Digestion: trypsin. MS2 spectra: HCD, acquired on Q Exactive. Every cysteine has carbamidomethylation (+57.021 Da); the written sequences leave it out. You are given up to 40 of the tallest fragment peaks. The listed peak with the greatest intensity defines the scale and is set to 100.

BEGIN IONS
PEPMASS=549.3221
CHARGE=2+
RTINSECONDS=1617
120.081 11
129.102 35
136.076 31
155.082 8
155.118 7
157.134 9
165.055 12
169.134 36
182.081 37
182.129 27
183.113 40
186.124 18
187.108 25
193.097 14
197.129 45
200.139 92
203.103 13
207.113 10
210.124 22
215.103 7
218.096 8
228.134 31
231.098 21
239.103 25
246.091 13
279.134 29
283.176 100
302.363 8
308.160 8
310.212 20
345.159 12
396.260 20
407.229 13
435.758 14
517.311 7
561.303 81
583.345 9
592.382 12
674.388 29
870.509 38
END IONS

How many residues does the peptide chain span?
Residue count: 10.

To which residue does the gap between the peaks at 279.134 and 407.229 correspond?
The gap is 128.095, which matches lysine (K), residue mass 128.095.

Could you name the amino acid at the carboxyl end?
Y (tyrosine).

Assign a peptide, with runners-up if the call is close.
{"QVPVLPGKPY": "99%"}

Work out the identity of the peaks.
136.076 is Imm-Y, 155.082 is int PG, 169.134 is int VP-CO, 182.081 is y1, 186.124 is int GK, 197.129 is int VP, 200.139 is a2, 210.124 is b2-H2O, 228.134 is b2, 279.134 is y2, 283.176 is int PGK, 308.160 is b3-NH3, 310.212 is int PVL, 396.260 is int LPGK, 407.229 is y3, 435.758 is y8 2+, 561.303 is y5, 592.382 is int PVLPGK, 674.388 is y6, 870.509 is y8

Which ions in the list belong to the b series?
b2.

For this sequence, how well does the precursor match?
m/z (calc) = 549.3213; error = +1.4 ppm.